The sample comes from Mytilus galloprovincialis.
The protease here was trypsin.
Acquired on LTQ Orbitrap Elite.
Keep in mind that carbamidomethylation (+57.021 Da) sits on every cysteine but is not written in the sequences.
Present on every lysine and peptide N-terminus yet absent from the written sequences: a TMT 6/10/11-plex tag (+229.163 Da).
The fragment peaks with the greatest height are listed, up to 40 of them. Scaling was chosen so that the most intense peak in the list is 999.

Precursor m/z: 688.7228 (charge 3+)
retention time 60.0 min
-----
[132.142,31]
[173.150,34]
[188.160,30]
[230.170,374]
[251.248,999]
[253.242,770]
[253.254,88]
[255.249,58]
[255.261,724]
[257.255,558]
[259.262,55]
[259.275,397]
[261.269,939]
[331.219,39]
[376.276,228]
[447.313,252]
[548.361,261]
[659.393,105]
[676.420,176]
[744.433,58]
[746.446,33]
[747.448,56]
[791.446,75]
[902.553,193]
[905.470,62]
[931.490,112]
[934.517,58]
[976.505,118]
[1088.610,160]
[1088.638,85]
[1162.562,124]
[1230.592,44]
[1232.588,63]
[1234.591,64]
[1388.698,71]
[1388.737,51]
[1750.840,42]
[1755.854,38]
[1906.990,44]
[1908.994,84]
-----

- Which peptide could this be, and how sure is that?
  TKVDADANDQTAK
Confidence in the match: 99%

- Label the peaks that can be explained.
  y1+ = 376.276; y2+ = 447.313; y3+ = 548.361; y4+ = 676.420; y5+ = 791.446; b1+ = 331.219; b6+ = 1088.638; b9+ = 1388.737; y4-NH3+ = 659.393; cleaved tag = 230.170

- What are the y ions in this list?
  y1, y2, y3, y4 and y5.

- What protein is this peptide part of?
  Heat shock protein 90kDa beta (MGAL_10B072105, A0A8B6BR27), residues 707 to 719; number of other genes with the same peptide: 1.

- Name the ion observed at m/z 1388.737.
  The peak at m/z 1388.737 is b9+: the first 9 residues (TKVDADAND), charge 1+.

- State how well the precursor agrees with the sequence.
  The mass error is -0.1 ppm, as the calculated m/z is 688.7229.